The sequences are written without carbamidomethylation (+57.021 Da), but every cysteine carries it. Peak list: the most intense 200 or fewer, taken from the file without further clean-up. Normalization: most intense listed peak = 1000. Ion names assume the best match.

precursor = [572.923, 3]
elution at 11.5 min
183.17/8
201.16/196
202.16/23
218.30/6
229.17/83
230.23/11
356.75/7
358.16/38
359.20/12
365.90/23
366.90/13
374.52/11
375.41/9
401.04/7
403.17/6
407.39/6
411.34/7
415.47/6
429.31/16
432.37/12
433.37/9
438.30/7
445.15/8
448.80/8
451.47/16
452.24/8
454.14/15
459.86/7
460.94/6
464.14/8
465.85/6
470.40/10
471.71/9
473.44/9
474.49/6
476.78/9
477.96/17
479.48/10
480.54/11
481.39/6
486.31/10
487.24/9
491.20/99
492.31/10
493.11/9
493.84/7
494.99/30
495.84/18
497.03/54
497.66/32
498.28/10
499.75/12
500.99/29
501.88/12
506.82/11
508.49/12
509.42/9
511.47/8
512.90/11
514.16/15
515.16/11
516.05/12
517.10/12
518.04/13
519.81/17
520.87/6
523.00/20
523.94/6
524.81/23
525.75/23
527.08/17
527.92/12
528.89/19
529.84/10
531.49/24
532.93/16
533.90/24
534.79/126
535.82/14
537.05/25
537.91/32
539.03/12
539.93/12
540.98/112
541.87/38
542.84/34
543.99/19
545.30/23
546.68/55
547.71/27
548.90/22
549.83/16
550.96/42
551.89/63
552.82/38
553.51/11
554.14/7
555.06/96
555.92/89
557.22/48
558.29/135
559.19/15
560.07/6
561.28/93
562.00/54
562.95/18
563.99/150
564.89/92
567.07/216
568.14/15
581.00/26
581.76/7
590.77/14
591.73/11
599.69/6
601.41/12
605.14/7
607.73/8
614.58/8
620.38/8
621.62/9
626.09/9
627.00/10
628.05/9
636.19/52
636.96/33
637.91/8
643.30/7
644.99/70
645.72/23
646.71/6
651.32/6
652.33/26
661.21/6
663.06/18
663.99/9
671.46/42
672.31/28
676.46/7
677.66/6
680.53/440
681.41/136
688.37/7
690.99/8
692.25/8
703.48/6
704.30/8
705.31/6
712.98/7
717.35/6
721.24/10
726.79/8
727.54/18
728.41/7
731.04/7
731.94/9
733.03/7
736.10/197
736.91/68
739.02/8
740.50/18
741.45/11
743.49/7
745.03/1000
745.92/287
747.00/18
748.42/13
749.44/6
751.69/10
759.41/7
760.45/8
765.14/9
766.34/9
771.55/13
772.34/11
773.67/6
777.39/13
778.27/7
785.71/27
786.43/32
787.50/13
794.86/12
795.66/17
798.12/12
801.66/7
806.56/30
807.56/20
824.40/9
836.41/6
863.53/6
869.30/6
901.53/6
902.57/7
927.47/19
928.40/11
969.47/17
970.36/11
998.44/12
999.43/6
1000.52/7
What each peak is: [(201.16, "a2"), (229.17, "b2"), (358.16, "b3"), (359.20, "b3 isotope"), (491.20, "y4"), (492.31, "y4 isotope"), (500.99, "y8^2+"), (534.79, "y13^3+"), (557.22, "b5"), (567.07, "precursor-H2O^3+"), (581.00, "y9^2+"), (644.99, "y10^2+"), (680.53, "y11^2+"), (736.10, "y12-H2O^2+ or y12-NH3^2+"), (745.03, "y12^2+")]
Match: DLEAQCHDQEKSEK (confident, 99%)
Chemical formula: C68H109N21O29S
Calculated monoisotopic mass: 1715.7421 Da
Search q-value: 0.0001
Measured neutral mass: 1715.747 Da
Order not shown by the fragments: H7-E10, K11-K14

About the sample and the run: Recorded for this sample: run type: standard; material: synthetic tryptic peptide pool. Spectra from Orbitrap Fusion ETD, fragmentation method CID. MS2 resolution: low (0.5 m/z tolerance). The peptides are synthetic standards.